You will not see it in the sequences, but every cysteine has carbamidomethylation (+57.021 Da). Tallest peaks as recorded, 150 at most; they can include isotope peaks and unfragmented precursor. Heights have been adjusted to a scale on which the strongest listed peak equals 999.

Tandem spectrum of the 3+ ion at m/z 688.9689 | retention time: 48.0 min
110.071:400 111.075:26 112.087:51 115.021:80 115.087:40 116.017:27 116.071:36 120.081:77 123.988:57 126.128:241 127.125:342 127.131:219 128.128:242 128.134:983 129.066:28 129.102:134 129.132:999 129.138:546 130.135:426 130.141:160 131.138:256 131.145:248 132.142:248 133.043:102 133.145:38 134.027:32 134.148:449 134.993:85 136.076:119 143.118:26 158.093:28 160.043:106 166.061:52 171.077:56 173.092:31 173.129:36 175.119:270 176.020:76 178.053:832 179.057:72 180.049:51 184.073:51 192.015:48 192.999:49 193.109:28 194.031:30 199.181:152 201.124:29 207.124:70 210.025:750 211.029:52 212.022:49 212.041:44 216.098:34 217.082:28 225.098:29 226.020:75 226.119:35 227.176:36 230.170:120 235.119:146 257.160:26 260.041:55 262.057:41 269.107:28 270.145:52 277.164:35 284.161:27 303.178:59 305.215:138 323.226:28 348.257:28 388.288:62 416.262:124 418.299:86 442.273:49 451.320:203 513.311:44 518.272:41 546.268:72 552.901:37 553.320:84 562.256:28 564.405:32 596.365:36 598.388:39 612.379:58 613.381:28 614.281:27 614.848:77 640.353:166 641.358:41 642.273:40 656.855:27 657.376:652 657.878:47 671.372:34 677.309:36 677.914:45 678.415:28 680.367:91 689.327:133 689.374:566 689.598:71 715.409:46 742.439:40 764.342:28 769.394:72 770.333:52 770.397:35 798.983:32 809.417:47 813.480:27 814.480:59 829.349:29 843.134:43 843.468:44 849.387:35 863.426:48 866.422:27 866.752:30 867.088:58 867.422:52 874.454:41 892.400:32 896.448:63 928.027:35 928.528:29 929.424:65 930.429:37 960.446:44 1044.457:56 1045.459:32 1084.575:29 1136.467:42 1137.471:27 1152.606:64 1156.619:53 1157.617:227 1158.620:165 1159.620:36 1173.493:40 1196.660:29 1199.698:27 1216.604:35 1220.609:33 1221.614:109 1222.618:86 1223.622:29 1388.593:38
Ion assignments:
175.119 y1+ +R
303.178 y2+ +Q
416.262 y3+ +L
553.320 y4+ +H
277.164 y4++
640.353 y5+ +S
769.394 y6+ +E
929.424 y7+ +C
1044.457 y8+ +D
1173.493 y9+ +E
1388.593 y11+ +SQ
546.268 b5+
677.309 b6+ +M
764.342 b7+ +S
892.400 b8+ +Q
1136.467 b10+ +ED
158.093 y1-NH3+
642.273 y10-H2O++
171.077 a2+
284.161 a3+
518.272 a5+
110.071 immonium H
112.087 immonium R-NH3
133.043 immonium C(cam)
111.075 immonium H iso1
641.358 y5+ iso1
770.397 y6+ iso1
930.429 y7+ iso1
1045.459 y8+ iso1
1137.471 b10+ iso1
Best hit: [Gln->pyro-Glu]-QSIPHMSQEDCESHLQR
Est. probability: 90%
Mods: cyclisation to pyroglutamate on the N-terminus | Molecular formula: C83H129N27O31S2 | Mass error: +2.9 ppm | Matched intensity: 13% | Cleavages seen: 12 of 16 | Protein: Ribonuclease P protein subunit p29 (Pop4, Q9CR08) | Position in protein: 37-53 | Taxon: Mus musculus | Order not shown by the fragments: Q1-H5

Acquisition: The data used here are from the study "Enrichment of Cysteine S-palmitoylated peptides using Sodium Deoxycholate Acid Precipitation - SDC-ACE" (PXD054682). Species listed for the study: Acyrthosiphon pisum and Mus musculus. The sample: material: tissue membrane protein fraction (pooled TMT mix of six tissues); tmt channels: kidney, heart, brain, liver, brown adipose tissue, white adipose tissue (2 replicates each), tissue mixture; extract: SDC-ACE enriched de-palmitoylated peptides; method: TMTpro labelling, high pH RP fractionation, Orbitrap Exploris 480, HCD; fraction: high pH fraction 03. Enzyme used for proteolysis: trypsin. The spectra were recorded with HCD fragmentation.